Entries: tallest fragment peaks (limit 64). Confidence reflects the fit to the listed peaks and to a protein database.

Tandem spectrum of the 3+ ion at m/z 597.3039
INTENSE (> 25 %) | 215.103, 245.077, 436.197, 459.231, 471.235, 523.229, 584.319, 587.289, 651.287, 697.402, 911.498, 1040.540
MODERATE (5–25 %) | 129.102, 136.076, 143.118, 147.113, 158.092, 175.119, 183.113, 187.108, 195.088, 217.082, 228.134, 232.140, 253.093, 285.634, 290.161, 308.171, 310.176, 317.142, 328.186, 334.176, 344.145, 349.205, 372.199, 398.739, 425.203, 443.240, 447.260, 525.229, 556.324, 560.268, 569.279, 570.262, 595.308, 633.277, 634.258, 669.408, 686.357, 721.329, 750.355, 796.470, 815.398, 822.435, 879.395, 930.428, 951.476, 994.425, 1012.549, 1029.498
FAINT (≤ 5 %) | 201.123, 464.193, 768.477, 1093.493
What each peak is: [(584.319, "b5+"), (697.402, "b6+"), (587.289, "y6-CH4SO+"), (651.287, "y6+"), (523.229, "y5+"), (459.231, "y5-CH4SO+"), (245.077, "DE internal"), (1040.540, "b9+"), (911.498, "b8+"), (471.235, "b4+"), (436.197, "y4+"), (215.103, "VD internal"), (796.470, "b7+"), (372.199, "y4-CH4SO+"), (686.357, "y7-CH4SO+"), (308.171, "b3+"), (930.428, "y9-CH4SO+"), (195.088, "b2+"), (344.145, "VDE internal"), (136.076, "Imm-Y"), (750.355, "y7+"), (317.142, "y6-H2O++"), (556.324, "a5+"), (994.425, "y9+"), (669.408, "a6+"), (232.140, "y2+"), (634.258, "y6-NH3+"), (217.082, "DE-CO internal"), (228.134, "VQ internal"), (815.398, "y8-CH4SO+"), (290.161, "b3-H2O+"), (175.119, "y1+"), (349.205, "b6++"), (633.277, "y6-H2O+"), (334.176, "GIY internal"), (328.186, "IVD internal"), (187.108, "VD-CO internal"), (398.739, "b7++"), (879.395, "y8+"), (443.240, "a4+"), (1029.498, "y10-CH4SO+"), (447.260, "GIYL internal"), (158.092, "y1-NH3+"), (1012.549, "a9+"), (768.477, "a7+"), (1093.493, "y10+")]
Candidate: HGIYLIVDEVQSGM[+15.9949]GR, almost certain, 99%
Mods: oxidation on M14; Elemental formula: C77H124N22O25S; Calculated monoisotopic mass: 1788.8829 Da; Precursor mass error: +3.9 ppm; Intensity explained: 88%; Backbone bonds with an ion: 13 of 15; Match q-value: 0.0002; Organism: Coprothermobacter proteolyticus; Order taken from the database: H1-G2, G13-M14

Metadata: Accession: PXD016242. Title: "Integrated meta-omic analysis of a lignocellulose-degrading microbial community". Experimental condition: organism: SEM1b microbial consortium (Ruminiclostridium thermocellum, Coprothermobacter proteolyticus, Methanothermobacter thermautotrophicus and others); material: cells from culture; medium: spruce cellulose medium; time: 23 h. Digested with trypsin. The measurements used Q Exactive as the mass spectrometer and HCD for fragmentation.